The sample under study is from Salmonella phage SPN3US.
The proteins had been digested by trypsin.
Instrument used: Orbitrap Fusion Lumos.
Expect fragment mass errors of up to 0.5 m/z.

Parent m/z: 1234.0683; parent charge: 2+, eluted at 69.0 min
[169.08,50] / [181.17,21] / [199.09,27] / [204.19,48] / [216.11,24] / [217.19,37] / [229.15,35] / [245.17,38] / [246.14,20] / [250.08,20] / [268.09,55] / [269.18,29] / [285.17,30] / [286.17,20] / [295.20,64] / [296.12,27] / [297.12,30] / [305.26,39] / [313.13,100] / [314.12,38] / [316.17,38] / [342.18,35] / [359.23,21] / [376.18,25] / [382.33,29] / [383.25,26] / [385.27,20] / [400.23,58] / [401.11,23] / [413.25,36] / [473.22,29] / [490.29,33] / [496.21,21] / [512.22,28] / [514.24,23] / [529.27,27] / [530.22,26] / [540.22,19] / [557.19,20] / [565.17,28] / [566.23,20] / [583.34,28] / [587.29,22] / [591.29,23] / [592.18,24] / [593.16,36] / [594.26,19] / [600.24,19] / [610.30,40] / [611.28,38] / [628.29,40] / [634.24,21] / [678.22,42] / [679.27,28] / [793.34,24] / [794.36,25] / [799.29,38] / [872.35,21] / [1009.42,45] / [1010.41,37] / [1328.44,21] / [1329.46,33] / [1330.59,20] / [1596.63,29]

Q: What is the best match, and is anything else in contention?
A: VESPTNPFPAVGFDSEDSTNATGK
Est. probability: 99%

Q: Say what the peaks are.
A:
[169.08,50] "?" / [181.17,21] "?" / [199.09,27] "?" / [204.19,48] "y2" / [216.11,24] "?" / [217.19,37] "?" / [229.15,35] "b2" / [245.17,38] "?" / [246.14,20] "?" / [250.08,20] "?" / [268.09,55] "?" / [269.18,29] "?" / [285.17,30] "?" / [286.17,20] "?" / [295.20,64] "?" / [296.12,27] "?" / [297.12,30] "?" / [305.26,39] "y3" / [313.13,100] "?" / [314.12,38] "?" / [316.17,38] "b3" / [342.18,35] "?" / [359.23,21] "y4-NH3" / [376.18,25] "y4" / [382.33,29] "?" / [383.25,26] "?" / [385.27,20] "a4" / [400.23,58] "?" / [401.11,23] "?" / [413.25,36] "b4" / [473.22,29] "y5-NH3" / [490.29,33] "y5" / [496.21,21] "b5-H2O" / [512.22,28] "?" / [514.24,23] "b5" / [529.27,27] "?" / [530.22,26] "?" / [540.22,19] "?" / [557.19,20] "?" / [565.17,28] "?" / [566.23,20] "?" / [583.34,28] "?" / [587.29,22] "?" / [591.29,23] "y6" / [592.18,24] "?" / [593.16,36] "?" / [594.26,19] "?" / [600.24,19] "a6" / [610.30,40] "b6-H2O" / [611.28,38] "?" / [628.29,40] "b6" / [634.24,21] "?" / [678.22,42] "y7" / [679.27,28] "?" / [793.34,24] "y8" / [794.36,25] "?" / [799.29,38] "?" / [872.35,21] "b8" / [1009.42,45] "y10" / [1010.41,37] "?" / [1328.44,21] "y13" / [1329.46,33] "?" / [1330.59,20] "?" / [1596.63,29] "?"

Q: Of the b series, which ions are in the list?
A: b2, b3, b4, b5, b6 and b8.